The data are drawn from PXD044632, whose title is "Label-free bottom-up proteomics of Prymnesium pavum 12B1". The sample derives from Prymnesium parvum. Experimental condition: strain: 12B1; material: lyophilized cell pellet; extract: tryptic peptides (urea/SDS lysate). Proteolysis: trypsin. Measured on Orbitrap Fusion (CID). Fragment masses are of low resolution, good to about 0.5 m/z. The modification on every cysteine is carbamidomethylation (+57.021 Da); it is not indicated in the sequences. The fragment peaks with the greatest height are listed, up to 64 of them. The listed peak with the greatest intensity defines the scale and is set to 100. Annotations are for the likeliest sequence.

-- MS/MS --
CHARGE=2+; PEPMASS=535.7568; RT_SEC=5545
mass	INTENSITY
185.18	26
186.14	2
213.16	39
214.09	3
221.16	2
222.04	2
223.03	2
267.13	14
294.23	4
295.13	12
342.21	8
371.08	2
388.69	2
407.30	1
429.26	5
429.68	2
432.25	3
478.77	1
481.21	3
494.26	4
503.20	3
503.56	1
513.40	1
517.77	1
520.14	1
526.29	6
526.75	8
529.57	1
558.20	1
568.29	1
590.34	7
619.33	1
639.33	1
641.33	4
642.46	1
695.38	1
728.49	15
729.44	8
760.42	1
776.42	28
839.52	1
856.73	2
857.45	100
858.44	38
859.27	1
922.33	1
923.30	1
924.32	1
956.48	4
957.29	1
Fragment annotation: y4 = 432.25 | y5 = 503.20 | y6 = 590.34 | y7 = 776.42 | b2 = 295.13 | b3 = 481.21 | b4 = 568.29 | b5 = 639.33 | a2 = 267.13 | prec-H2O++ = 526.75
Candidate sequences:
- FFWSAPGMK: 99%
Chemical formula: C53H71N11O11S; Monoisotopic mass: 1069.5055 Da; Mass error: -6.0 ppm; Explained intensity: 21%; Backbone bonds with an ion: 4 of 8